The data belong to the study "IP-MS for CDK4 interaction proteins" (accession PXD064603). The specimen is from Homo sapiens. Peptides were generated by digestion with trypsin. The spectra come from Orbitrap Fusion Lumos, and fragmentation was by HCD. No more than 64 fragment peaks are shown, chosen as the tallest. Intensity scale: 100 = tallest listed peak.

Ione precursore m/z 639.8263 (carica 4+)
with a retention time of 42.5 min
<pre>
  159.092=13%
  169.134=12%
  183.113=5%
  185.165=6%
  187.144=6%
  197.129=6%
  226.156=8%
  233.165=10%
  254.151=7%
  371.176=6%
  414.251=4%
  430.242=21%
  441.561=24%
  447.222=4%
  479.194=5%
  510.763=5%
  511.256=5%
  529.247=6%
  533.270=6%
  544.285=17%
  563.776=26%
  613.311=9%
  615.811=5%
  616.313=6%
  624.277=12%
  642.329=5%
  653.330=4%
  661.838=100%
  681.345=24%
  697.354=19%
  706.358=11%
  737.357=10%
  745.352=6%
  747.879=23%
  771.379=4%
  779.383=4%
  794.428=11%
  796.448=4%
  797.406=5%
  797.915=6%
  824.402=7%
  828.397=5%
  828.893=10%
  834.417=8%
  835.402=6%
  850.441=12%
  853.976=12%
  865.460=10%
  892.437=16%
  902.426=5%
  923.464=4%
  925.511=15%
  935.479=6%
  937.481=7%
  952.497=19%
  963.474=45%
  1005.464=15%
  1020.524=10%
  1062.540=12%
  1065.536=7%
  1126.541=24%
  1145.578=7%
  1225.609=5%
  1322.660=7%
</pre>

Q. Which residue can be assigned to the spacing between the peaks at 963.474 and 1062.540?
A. Subtraction gives 99.066, which matches the residue mass of valine (V) (99.068).

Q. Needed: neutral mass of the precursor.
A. 2555.276 Da, i.e. (m/z − 1.00728) × 4.

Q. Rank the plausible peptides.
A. KVWYEWAVTAPVC[Propionamide]SAIHNPTGR [0.90]

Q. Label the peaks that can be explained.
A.
immonium W: 159.092
internal PV-CO: 169.134
internal PV: 197.129
internal PVC[Propionamide]: 371.176
b3: 414.251
y4: 430.242
y12^3: 441.561
internal WYE: 479.194
internal PVC[Propionamide]SA: 529.247
y5: 544.285
y10^2: 563.776
y11^2: 613.311
internal PVC[Propionamide]SAI: 642.329
y12-NH3^2: 653.330
y12^2: 661.838
y6: 681.345
y13^2: 697.354
b5: 706.358
y14^2: 747.879
y7: 794.428
y15^2: 797.406
y15^2+i: 797.915
y8: 865.460
b6: 892.437
y9-NH3: 935.479
y9: 952.497
b7: 963.474
b8: 1062.540
y10: 1126.541
b9-H2O: 1145.578
y11: 1225.609
y12: 1322.660

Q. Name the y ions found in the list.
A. y4, y5, y6, y7, y8, y9, y10, y11, y12, y13, y14 and y15.

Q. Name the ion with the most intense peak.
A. The peak at m/z 661.838 is y12^2: the last 12 residues (PVCSAIHNPTGR), charge 2+.

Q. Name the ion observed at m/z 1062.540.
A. The signal at m/z 1062.540 is annotated b8: the first 8 residues (KVWYEWAV), charge 1+.

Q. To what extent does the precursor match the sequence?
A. Since the calculated m/z is 639.8259, the error works out to +0.7 ppm.